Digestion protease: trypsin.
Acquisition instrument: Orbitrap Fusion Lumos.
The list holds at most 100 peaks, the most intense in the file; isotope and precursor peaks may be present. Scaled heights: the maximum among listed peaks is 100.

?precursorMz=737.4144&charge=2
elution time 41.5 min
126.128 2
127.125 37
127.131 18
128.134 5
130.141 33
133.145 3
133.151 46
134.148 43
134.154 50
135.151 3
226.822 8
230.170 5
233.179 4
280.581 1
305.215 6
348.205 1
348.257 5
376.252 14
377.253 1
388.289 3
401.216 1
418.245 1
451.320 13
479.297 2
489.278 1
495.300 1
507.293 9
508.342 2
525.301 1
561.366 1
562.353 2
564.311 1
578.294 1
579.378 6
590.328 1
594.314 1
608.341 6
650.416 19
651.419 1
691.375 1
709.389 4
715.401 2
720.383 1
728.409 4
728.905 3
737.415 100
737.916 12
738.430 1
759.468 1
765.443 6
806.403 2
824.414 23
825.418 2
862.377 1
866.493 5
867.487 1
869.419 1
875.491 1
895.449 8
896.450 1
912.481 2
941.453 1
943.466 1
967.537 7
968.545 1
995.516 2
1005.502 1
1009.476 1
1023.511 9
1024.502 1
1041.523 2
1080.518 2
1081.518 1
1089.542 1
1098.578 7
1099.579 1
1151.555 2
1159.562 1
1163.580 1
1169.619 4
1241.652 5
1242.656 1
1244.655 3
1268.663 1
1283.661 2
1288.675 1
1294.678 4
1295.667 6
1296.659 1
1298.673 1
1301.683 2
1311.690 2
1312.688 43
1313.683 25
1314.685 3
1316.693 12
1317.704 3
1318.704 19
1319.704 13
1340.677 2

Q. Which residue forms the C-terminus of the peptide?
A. Lysine (K).

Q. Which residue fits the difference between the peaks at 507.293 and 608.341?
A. It works out to 101.048, which fits threonine (T) (residue mass 101.048).

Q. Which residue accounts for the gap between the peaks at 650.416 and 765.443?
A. The gap is 115.027, which matches aspartate (D), residue mass 115.027.

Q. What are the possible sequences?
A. (+304.21)-AMTTDAQK(+304.21) 99%

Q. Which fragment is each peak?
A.
mz,ion
126.13,reporter ion
127.13,reporter ion
127.13,reporter ion
128.13,reporter ion
130.14,reporter ion
133.15,reporter ion
133.15,reporter ion
134.15,reporter ion
134.15,reporter ion
135.15,reporter ion
305.22,tag ion
348.26,a1
376.25,b1
377.25,b1 isotope
451.32,y1
479.30,a2
489.28,b2-H2O
507.29,b2
561.37,y2-H2O
562.35,y2-NH3
579.38,y2
590.33,b3-H2O
608.34,b3
650.42,y3
651.42,y3 isotope
691.38,b4-H2O
709.39,b4
728.41,prec-H2O++
728.91,prec-H2O++ isotope
737.42,prec++
737.92,prec++ isotope
765.44,y4
806.40,b5-H2O
824.41,b5
825.42,b5 isotope
866.49,y5
895.45,b6
896.45,b6 isotope
967.54,y6
968.55,y6 isotope
995.52,a7
1005.50,b7-H2O
1023.51,b7
1098.58,y7
1099.58,y7 isotope